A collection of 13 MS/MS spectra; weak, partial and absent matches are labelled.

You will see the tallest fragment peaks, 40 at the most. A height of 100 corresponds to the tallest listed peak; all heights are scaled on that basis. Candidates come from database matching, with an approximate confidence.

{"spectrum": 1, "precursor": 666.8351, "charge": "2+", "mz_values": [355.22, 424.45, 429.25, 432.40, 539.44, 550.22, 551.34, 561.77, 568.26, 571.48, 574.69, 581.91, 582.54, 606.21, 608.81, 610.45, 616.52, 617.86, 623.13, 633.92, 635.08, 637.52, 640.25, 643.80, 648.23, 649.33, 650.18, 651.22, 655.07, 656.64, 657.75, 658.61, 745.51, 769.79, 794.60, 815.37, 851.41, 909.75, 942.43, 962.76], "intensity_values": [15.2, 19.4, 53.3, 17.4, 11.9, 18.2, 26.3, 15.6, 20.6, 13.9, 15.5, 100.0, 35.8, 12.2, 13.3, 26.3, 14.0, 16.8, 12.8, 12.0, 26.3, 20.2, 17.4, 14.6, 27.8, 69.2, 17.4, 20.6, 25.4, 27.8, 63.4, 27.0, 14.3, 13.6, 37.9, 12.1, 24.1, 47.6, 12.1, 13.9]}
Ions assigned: 551.34 y5+; 794.60 y7+; 909.75 y8+; 581.91 y11++; 610.45 y12++; 424.45 b5+; 539.44 b6+; 657.75 prec-H2O++
Peptide matches:
1. LGPGVDGWGM[Oxidation]SLK (very likely)
Mods: oxidation on M10; Intensity explained: 33%; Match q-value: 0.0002; Measured neutral mass: 1331.656 Da; Order not shown by the fragments: P3-V5, G7-W8, G9-K13

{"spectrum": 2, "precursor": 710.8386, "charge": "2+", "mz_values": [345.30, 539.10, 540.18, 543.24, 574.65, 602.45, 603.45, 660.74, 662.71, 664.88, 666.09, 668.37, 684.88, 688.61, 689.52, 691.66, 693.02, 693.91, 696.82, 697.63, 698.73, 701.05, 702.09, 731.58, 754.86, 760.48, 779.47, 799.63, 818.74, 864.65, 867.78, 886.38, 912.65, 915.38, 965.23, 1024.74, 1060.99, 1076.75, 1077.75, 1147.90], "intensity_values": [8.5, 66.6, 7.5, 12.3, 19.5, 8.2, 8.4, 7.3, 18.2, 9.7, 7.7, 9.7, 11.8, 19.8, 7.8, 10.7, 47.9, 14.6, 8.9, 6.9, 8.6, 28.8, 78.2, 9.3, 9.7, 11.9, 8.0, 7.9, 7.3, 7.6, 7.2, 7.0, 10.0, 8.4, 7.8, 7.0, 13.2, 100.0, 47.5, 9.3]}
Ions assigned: 603.45 y5+; 731.58 y6+; 1076.75 y9+; 539.10 y9++; 1147.90 y10+; 574.65 y10++; 345.30 b4+; 543.24 b6+; 818.74 b8+; 702.09 prec-H2O++; 1077.75 y9+ iso1
Peptide matches:
1. SGEAPTFQELADR (near certain)
Mods: none; Intensity explained: 52%; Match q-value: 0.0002; Measured neutral mass: 1419.663 Da; Order not shown by the fragments: S1-E3, P5-T6, E9-R13

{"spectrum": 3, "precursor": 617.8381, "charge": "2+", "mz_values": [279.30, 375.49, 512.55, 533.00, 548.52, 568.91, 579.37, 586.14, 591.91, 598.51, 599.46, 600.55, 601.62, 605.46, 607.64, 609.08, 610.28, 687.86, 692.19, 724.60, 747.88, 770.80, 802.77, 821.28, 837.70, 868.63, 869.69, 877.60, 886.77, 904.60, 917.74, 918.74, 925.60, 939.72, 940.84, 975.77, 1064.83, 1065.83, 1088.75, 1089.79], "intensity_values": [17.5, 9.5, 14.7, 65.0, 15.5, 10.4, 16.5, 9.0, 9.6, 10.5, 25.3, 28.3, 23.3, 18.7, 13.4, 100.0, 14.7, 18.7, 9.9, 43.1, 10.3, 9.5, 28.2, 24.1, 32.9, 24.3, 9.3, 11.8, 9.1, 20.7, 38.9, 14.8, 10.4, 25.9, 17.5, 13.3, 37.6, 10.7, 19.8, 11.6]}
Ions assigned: 802.77 y8+; 917.74 y9+; 1064.83 y10+; 533.00 y10++; 548.52 b5+; 605.46 b6+; 904.60 b9+; 975.77 b10+; 1088.75 b11+; 609.08 prec-H2O++; 918.74 y9+ iso1; 1065.83 y10+ iso1; 1089.79 b11+ iso1
Peptide matches:
1. GLFDDGSVLAIK (near certain)
Mods: none; Intensity explained: 46%; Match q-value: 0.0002; Measured neutral mass: 1233.662 Da; Order not shown by the fragments: G1-L2, S7-L9

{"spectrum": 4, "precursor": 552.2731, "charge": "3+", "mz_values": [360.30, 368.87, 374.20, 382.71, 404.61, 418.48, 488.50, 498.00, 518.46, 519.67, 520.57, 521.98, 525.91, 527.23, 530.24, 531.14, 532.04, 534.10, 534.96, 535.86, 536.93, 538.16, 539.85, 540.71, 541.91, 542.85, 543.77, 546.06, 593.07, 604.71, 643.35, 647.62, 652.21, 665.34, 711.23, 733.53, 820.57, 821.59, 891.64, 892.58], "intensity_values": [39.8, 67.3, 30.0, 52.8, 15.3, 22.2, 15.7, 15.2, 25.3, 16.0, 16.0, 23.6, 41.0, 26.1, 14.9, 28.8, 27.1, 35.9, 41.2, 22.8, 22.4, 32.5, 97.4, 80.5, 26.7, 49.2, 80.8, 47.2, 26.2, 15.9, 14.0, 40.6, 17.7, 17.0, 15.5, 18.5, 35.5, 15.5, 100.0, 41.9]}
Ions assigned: 733.53 y7+; 820.57 y8+; 891.64 y9+; 665.34 b6+; 382.71 b7++; 418.48 b8++; 821.59 y8+ iso1; 892.58 y9+ iso1
Peptide matches:
1. HDKGNLVASDDSATPK (very likely)
Mods: none; Intensity explained: 22%; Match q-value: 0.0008; Measured neutral mass: 1653.797 Da; Order not shown by the fragments: H1-L6, D10-K16

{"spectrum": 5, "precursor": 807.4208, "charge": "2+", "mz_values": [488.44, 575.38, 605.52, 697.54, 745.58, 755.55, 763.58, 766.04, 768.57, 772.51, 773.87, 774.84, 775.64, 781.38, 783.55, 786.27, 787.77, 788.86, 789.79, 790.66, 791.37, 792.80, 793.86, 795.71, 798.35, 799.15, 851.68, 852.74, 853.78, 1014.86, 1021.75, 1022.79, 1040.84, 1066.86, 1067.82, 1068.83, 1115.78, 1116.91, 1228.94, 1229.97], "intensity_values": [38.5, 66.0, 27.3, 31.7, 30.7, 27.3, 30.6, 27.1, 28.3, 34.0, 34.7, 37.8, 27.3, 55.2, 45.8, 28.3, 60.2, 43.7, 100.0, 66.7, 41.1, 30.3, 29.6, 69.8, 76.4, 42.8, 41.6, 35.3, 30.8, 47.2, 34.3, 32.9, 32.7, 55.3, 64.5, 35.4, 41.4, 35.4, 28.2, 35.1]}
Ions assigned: 488.44 y4+; 575.38 y5+; 851.68 y7+; 1014.86 y8+; 1115.78 y9+; 1228.94 y10+; 763.58 b8+; 745.58 b8-H2O+; 1021.75 b10-H2O+; 798.35 prec-H2O++; 1116.91 y9+ iso1
Peptide matches:
1. GTAGVITYYLSAQNR (very likely)
Mods: none; Intensity explained: 28%; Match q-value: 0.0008; Measured neutral mass: 1612.827 Da; Order not shown by the fragments: G1-V5, Y9-L10, A12-R15

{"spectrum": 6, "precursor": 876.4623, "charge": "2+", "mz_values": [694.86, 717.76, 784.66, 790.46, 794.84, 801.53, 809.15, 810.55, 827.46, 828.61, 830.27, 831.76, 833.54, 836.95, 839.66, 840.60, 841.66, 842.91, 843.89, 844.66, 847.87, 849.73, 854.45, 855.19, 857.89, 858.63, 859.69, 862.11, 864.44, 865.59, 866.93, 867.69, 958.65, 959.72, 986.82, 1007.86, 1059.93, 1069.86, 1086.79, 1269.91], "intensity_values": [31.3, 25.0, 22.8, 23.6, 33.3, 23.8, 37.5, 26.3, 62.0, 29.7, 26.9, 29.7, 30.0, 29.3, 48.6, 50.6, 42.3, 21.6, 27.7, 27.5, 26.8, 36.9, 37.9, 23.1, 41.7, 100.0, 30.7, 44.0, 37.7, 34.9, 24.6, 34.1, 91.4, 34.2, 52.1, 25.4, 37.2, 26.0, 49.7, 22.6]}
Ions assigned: 958.65 y8+; 1086.79 y9+; 794.84 b8+; 867.69 prec-H2O++; 959.72 y8+ iso1
Peptide matches:
1. VVGVVLVQPFYGGM[Oxidation]DR (toss-up)
Measured neutral mass: 1750.910 Da

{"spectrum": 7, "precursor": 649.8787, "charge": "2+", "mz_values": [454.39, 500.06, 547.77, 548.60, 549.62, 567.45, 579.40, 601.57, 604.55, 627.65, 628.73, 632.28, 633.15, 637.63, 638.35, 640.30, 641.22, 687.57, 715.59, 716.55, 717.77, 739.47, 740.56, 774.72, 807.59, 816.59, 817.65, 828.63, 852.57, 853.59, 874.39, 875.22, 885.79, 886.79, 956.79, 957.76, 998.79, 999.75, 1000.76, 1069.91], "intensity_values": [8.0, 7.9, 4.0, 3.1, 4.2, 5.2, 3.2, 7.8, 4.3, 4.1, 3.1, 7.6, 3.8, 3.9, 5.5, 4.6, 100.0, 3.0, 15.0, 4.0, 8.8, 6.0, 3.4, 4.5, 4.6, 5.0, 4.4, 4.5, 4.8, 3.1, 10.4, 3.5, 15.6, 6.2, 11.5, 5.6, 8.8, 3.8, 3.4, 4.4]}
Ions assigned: 601.57 y5+; 715.59 y6+; 828.63 y7+; 885.79 y8+; 956.79 y9+; 1069.91 y10+; 454.39 b5-NH3+; 567.45 b6-NH3+; 641.22 prec-H2O++; 716.55 y6+ iso1; 886.79 y8+ iso1; 957.76 y9+ iso1
Peptide matches:
1. QTIAGLNPMIIK (near certain)
Mods: none; Intensity explained: 58%; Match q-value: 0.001; Measured neutral mass: 1297.743 Da; Order not shown by the fragments: Q1-T2, P8-K12

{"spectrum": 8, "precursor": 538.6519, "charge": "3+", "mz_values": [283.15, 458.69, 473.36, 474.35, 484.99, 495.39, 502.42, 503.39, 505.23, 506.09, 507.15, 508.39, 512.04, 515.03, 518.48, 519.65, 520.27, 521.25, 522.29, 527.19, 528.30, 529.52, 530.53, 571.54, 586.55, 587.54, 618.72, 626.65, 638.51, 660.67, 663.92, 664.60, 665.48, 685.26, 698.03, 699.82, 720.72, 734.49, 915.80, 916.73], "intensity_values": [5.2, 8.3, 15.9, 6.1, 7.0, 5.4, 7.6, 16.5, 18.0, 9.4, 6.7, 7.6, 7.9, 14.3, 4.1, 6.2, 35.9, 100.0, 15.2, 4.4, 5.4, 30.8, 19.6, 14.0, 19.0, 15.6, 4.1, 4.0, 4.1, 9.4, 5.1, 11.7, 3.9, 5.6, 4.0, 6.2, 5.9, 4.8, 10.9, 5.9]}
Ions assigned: 473.36 y4+; 586.55 y5+; 699.82 y6+; 915.80 b8+; 458.69 b8++; 515.03 b9++; 571.54 b10++; 720.72 b13++; 474.35 y4+ iso1; 916.73 b8+ iso1
Peptide matches:
1. LQQVLADFLLNAIR (toss-up)
Measured neutral mass: 1612.934 Da

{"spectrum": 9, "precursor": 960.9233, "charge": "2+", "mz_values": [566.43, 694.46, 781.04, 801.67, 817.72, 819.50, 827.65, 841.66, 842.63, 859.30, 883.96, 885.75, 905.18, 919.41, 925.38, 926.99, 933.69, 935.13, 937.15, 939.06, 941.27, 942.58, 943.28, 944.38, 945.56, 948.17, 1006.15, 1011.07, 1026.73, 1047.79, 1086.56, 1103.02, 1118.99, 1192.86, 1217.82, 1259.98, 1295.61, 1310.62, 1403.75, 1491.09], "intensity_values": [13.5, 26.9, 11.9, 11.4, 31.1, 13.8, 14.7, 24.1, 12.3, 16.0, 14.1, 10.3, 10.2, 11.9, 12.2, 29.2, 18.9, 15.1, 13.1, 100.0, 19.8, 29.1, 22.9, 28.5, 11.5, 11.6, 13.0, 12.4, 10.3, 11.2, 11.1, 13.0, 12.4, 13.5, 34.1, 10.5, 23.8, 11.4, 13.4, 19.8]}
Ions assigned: 566.43 y5+; 694.46 y6+; 841.66 y7+; 1217.82 y10+; 1403.75 y11+; 1491.09 y12+; 819.50 b7+; 933.69 b8+; 801.67 b7-H2O+ or y13-H2O++; 842.63 y7+ iso1
Peptide matches:
1. SVDESWDNFFQNFTGK (near certain)
Mods: none; Intensity explained: 25%; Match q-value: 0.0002; Measured neutral mass: 1919.832 Da; Order not shown by the fragments: S1-E4, N12-K16

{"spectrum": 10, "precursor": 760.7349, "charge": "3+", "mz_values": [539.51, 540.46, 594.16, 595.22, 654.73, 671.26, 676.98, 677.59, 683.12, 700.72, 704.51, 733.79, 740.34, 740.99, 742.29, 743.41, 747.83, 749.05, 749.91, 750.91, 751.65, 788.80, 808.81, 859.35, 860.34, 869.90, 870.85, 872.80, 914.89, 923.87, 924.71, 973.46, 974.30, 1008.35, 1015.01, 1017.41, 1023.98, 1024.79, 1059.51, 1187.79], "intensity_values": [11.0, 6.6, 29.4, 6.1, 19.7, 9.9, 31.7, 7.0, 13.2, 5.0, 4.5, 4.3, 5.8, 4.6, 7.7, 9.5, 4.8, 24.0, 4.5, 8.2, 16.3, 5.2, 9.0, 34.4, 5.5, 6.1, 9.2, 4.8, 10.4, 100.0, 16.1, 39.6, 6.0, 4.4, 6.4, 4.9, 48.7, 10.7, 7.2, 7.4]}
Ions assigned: 1187.79 y10+; 594.16 y10++; 751.65 y13++; 808.81 y14++; 539.51 y14+++; 859.35 y15++; 923.87 y16++; 973.46 y17++; 1023.98 y18++; 683.12 y18+++
Peptide matches:
1. YATVETNSQVTTIFQVLHTK (near certain)
Mods: none; Intensity explained: 54%; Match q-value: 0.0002; Measured neutral mass: 2279.183 Da; Order not shown by the fragments: Y1-A2, S8-V10, T11-K20

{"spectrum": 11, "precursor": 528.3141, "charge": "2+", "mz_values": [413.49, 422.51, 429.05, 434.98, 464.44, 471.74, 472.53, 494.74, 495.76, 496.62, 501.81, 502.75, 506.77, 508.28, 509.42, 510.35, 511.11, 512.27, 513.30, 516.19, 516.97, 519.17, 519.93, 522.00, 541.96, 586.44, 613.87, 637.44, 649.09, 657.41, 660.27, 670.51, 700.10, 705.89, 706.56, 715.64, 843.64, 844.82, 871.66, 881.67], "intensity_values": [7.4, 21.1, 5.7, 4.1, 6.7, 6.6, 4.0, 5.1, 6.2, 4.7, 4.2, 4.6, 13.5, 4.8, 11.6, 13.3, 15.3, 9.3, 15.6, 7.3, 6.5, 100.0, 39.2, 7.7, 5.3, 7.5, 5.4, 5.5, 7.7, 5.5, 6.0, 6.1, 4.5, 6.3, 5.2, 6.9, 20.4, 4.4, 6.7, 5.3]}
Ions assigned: 586.44 y5+; 715.64 y6+; 843.64 y7+; 422.51 y7++; 881.67 b8+; 519.17 prec-H2O++; 844.82 y7+ iso1
Peptide matches:
1. IVQENLAIR (near certain)
Mods: none; Intensity explained: 38%; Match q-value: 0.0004; Measured neutral mass: 1054.614 Da; Order not shown by the fragments: I1-V2, N5-I8

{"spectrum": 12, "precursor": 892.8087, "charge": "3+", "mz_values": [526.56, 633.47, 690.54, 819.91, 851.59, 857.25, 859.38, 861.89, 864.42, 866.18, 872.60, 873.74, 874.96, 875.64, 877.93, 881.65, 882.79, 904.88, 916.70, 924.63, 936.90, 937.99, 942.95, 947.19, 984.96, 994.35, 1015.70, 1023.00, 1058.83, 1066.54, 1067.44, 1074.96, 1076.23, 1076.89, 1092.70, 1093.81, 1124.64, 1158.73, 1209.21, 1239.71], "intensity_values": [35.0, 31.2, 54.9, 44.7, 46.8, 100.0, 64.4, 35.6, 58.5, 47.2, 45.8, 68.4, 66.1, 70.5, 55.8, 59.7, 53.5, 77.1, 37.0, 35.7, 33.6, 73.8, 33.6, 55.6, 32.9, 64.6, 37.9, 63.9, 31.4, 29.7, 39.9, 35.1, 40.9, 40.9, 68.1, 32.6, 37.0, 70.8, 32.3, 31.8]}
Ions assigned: 633.47 y6+; 690.54 y7+; 875.64 y17++; 1076.23 y21++; 994.35 b19++; 1023.00 b20++; 1066.54 b21++
Peptide matches:
1. GIELIASENFTSQAVIEALGSALTNK (toss-up)
Measured neutral mass: 2675.404 Da

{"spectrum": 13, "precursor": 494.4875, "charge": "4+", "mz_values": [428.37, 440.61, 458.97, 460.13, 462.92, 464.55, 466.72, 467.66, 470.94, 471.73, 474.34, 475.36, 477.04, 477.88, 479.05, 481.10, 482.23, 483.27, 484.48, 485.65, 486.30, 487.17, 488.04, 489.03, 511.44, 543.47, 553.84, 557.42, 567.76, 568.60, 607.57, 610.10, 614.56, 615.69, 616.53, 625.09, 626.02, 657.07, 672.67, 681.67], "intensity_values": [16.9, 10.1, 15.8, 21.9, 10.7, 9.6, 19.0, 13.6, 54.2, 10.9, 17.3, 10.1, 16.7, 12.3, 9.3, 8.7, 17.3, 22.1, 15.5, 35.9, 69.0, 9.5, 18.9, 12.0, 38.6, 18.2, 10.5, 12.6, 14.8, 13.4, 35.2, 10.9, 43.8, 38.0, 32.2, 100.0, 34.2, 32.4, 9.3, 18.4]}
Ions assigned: 428.37 y4+; 614.56 y12++; 511.44 b10++; 567.76 b11++; 625.09 b12++
Peptide matches:
1. HVESGTHTGDINLGEGSHK (very likely)
Mods: none; Intensity explained: 23%; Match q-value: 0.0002; Measured neutral mass: 1973.921 Da; Order not shown by the fragments: H1-H7, T8-D10, L13-E15, G16-K19

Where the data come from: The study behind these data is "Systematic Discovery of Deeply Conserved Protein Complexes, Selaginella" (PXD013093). The specimen is from Selaginella moellendorffii. Proteins were proteolysed with trypsin. These spectra were measured on Orbitrap Fusion Lumos. Fragment tolerance: 0.5 m/z.